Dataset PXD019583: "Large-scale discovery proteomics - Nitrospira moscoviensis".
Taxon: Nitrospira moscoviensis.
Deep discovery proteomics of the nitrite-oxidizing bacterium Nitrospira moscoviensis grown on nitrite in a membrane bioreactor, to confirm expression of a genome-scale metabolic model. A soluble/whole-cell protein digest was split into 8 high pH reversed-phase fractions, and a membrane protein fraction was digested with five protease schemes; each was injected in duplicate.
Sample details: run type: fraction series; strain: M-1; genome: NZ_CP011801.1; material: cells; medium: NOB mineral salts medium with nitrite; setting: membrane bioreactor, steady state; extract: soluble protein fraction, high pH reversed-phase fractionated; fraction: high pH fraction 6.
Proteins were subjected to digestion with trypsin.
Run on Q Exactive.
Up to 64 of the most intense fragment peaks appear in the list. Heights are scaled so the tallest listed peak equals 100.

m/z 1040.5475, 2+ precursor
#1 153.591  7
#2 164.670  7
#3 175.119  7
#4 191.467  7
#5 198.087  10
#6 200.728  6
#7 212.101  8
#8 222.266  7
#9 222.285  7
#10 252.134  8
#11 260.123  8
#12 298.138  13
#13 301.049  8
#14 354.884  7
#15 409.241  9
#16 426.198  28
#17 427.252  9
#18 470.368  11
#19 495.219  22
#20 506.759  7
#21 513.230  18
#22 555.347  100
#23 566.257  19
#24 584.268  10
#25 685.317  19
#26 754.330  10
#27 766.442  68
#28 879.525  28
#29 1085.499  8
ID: [-17.0265]-QSVQSATSSATAVIPNPPTIK
How sure: 90%
Lower-ranked matches: nothing close
Elemental formula: C90H150N24O32 | Error: -2.1 ppm | Backbone bonds with an ion: 8 of 20 | Source protein: Uncharacterized protein (NITMOv2_3625, A0A0K2GHC7) | Residues: 19-39 | Species: Nitrospira moscoviensis | Measured neutral mass: 2079.080 Da | Order not fixed by the main ion series: Q1-V3, S8-V13, P15-N16, P17-K21
Fragment matches:
m/z 555.347: y5
m/z 766.442: y7
m/z 879.525: y8
m/z 298.138: b3
m/z 426.198: b4
m/z 513.230: b5
m/z 584.268: b6
m/z 685.317: b7
m/z 495.219: b5-H2O
m/z 566.257: b6-H2O
m/z 754.330: b8-H2O
m/z 212.101: int. PN
m/z 260.123: int. SAT
m/z 409.241: int. PPTI